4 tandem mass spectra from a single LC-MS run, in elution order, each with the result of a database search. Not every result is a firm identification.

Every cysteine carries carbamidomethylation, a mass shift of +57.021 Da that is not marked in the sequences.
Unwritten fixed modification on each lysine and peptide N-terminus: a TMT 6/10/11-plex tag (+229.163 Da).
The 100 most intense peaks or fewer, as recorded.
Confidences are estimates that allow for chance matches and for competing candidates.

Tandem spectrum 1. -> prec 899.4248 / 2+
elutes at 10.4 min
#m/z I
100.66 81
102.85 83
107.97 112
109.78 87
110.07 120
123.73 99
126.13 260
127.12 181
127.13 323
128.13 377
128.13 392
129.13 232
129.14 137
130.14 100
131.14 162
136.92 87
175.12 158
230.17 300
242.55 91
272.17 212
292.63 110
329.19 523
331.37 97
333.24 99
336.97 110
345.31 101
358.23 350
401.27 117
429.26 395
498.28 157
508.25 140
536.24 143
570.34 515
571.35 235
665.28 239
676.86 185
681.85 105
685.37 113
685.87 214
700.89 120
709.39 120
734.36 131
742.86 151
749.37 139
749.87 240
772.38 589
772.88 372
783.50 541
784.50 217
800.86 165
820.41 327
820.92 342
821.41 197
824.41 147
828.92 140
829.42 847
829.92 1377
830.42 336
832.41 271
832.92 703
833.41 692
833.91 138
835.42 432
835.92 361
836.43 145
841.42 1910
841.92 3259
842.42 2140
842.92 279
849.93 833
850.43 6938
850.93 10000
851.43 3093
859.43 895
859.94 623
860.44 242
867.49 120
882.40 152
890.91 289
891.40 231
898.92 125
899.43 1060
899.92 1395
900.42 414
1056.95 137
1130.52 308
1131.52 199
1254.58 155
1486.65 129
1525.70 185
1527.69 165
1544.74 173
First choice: QAS[Phospho]QQSSSDAARPR - 35%; else QASQQSSS[Phospho]DAARPR - 30%; else QASQQS[Phospho]SSDAARPR - 15%; else QASQQSS[Phospho]SDAARPR - 15%
The peaks do not settle the modification site.
From protein: KICSTOR complex protein SZT2 isoform X1 (szt2, A0AC58JT36) | Position in protein: 1264-1277
Interpreted peaks under the best match: 175.12 y1, 272.17 y2, 570.34 y5, 685.37 y6, 859.43 y8, 358.23 b1, 429.26 b2, 498.28 b3-H3PO4, 1130.52 b9-H3PO4, 401.27 a2, 850.43 precursor-H3PO4 2+, 890.91 precursor-NH3 2+, 230.17 whole tag, 126.13 reporter ion, 127.12 reporter ion, 127.13 reporter ion, 128.13 reporter ion, 128.13 reporter ion, 129.13 reporter ion, 129.14 reporter ion, 130.14 reporter ion, 131.14 reporter ion, 571.35 y5 M+1, 850.93 precursor-H3PO4 2+ M+1, 851.43 precursor-H3PO4 2+ M+2, 860.44 y8 M+1, 891.40 precursor-NH3 2+ M+1, 1131.52 b9-H3PO4 M+1

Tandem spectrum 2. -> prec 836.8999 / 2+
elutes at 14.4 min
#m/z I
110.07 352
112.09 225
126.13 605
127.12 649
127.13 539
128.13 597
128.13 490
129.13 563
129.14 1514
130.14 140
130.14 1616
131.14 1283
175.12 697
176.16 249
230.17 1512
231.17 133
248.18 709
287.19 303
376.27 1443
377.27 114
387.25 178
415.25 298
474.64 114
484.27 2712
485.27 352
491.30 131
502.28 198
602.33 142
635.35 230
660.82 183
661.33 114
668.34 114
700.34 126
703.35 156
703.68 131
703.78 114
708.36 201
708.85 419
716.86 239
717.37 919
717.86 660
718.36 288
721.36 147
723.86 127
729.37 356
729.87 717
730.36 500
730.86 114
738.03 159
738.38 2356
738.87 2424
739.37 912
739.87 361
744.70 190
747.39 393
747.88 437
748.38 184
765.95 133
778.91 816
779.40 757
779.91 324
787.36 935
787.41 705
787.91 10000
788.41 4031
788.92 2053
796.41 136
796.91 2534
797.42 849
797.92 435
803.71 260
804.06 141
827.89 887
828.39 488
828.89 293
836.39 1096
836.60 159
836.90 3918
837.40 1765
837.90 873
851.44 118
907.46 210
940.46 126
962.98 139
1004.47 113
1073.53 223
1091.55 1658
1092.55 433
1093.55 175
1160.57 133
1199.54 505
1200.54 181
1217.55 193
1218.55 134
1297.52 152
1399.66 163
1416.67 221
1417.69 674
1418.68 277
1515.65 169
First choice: GQS[Phospho]PSGSQGSDK - 95%; else GQSPS[Phospho]GSQGSDK - 5%
The peaks do not settle the modification site.
From protein: Epidermal growth factor receptor kinase substrate 8-like protein 2 isoform X1 (eps8l2, A0AC58IWP4) | Position in protein: 531-542
Interpreted peaks under the best match: 376.27 y1, 491.30 y2, 635.35 y4, 907.46 y7, 1091.55 y9, 287.19 b1, 415.25 b2, 1297.52 b11, 1073.53 y9-H2O, 1160.57 y10-H3PO4, 484.27 b3-H3PO4, 940.46 b8-H3PO4, 1199.54 b11-H3PO4, 387.25 a2, 787.91 precursor-H3PO4 2+, 827.89 precursor-H2O 2+, 836.90 precursor 2+, 230.17 whole tag, 126.13 reporter ion, 127.12 reporter ion, 127.13 reporter ion, 128.13 reporter ion, 128.13 reporter ion, 129.13 reporter ion, 129.14 reporter ion, 130.14 reporter ion, 130.14 reporter ion, 131.14 reporter ion, 231.17 whole tag M+1, 377.27 y1 M+1, 485.27 b3-H3PO4 M+1, 788.41 precursor-H3PO4 2+ M+1, 788.92 precursor-H3PO4 2+ M+2, 828.39 precursor-H2O 2+ M+1, 828.89 precursor-H2O 2+ M+2, 837.40 precursor 2+ M+1, 837.90 precursor 2+ M+2, 1092.55 y9 M+1, 1093.55 y9 M+2, 1200.54 b11-H3PO4 M+1

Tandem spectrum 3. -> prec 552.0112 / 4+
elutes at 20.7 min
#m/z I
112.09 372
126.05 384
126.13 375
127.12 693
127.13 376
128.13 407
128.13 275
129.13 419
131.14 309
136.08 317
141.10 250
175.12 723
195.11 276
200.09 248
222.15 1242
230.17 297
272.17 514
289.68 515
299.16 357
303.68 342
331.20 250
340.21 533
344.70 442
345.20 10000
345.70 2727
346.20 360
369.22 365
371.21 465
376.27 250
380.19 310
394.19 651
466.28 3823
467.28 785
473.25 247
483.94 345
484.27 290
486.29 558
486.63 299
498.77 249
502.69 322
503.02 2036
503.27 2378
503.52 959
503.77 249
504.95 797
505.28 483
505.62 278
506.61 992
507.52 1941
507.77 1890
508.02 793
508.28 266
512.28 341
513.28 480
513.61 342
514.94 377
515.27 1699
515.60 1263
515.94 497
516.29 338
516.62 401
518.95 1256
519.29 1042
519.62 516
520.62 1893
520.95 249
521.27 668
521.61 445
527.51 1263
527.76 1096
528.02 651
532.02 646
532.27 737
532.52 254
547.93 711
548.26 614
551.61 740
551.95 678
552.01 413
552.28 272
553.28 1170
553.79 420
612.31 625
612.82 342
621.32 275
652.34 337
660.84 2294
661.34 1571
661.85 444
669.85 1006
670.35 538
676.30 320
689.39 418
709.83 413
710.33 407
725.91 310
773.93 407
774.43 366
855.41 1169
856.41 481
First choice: GRYT[Phospho]PPYQSRGS[Phospho]PPPR - 80%; else GRYT[Phospho]PPYQS[Phospho]RGSPPPR - 15%
The peaks do not settle the modification site.
From protein: Serine/arginine-rich splicing factor 9 (srsf9, F1QVC6) | Position in protein: 199-214
Interpreted peaks under the best match: 175.12 y1, 272.17 y2, 369.22 y3, 466.28 y4, 709.83 y12 2+, 222.15 b2 2+, 303.68 b3 2+, 394.19 b4 2+, 612.31 y11-H3PO4 2+, 660.84 y12-H3PO4 2+, 689.39 b4-H3PO4, 345.20 b4-H3PO4 2+, 527.51 precursor-H3PO4 4+, 552.01 precursor 4+, 112.09 Imm-R-NH3, 136.08 Imm-Y, 230.17 whole tag, 126.13 reporter ion, 127.12 reporter ion, 127.13 reporter ion, 128.13 reporter ion, 128.13 reporter ion, 129.13 reporter ion, 131.14 reporter ion, 345.70 b4-H3PO4 2+ M+1, 346.20 b4-H3PO4 2+ M+2, 467.28 y4 M+1, 527.76 precursor-H3PO4 4+ M+1, 528.02 precursor-H3PO4 4+ M+2, 612.82 y11-H3PO4 2+ M+1, 661.34 y12-H3PO4 2+ M+1, 661.85 y12-H3PO4 2+ M+2, 710.33 y12 2+ M+1

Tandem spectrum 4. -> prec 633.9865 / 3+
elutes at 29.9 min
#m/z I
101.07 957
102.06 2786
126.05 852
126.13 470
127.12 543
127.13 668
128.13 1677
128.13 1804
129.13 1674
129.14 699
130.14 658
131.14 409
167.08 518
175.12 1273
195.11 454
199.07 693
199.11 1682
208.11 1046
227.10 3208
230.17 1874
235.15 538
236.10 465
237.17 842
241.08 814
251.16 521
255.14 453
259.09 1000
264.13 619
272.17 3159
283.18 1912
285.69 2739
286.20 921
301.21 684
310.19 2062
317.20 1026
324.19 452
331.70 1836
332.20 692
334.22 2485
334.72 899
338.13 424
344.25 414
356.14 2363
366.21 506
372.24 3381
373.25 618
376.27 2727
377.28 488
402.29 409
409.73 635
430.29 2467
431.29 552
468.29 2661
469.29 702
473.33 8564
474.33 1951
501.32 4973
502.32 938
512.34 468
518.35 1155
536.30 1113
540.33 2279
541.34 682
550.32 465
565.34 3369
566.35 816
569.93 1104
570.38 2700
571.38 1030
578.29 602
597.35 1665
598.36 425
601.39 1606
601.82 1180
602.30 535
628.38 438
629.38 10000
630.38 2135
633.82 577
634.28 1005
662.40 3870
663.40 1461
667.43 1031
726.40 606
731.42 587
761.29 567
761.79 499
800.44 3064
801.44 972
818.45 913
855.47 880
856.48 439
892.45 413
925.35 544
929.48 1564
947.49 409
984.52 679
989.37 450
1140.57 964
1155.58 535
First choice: SIAQPEESS[Phospho]PPPVPR - 98%
From protein: ZZ-type zinc finger-containing protein 3 (zzz3, A5PMR0) | Position in protein: 32-46
Interpreted peaks: 175.12 y1, 272.17 y2, 468.29 y4, 565.34 y5, 283.18 y5 2+, 662.40 y6, 331.70 y6 2+, 317.20 b1, 430.29 b2, 501.32 b3, 629.38 b4, 855.47 b6, 984.52 b7, 255.14 y2-NH3, 731.42 y7-H3PO4, 366.21 y7-H3PO4 2+, 818.45 y8-H3PO4, 409.73 y8-H3PO4 2+, 947.49 y9-H3PO4, 1140.57 b9-H3PO4, 402.29 a2, 473.33 a3, 601.39 a4, 195.11 PP internal, 199.11 PE-CO internal, 227.10 PE internal, 241.08 EE-H2O internal, 259.09 EE internal, 338.13 PEE-H2O internal, 356.14 PEE internal, 101.07 Imm-Q, 102.06 Imm-E, 230.17 whole tag, 126.13 reporter ion, 127.12 reporter ion, 127.13 reporter ion, 128.13 reporter ion, 128.13 reporter ion, 129.13 reporter ion, 129.14 reporter ion, 130.14 reporter ion, 131.14 reporter ion, 332.20 y6 2+ M+1, 431.29 b2 M+1, 469.29 y4 M+1, 474.33 a3 M+1, 502.32 b3 M+1, 566.35 y5 M+1, 630.38 b4 M+1, 663.40 y6 M+1, 856.48 b6 M+1

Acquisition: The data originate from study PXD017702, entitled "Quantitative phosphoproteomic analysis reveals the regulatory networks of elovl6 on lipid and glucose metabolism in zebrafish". Organism(s): Danio rerio. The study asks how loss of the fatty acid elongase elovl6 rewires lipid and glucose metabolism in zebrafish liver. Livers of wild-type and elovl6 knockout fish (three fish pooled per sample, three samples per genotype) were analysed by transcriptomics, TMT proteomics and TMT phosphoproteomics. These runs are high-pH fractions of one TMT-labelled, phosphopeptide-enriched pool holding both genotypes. Cleaved with trypsin. Measured on Q Exactive Plus (HCD).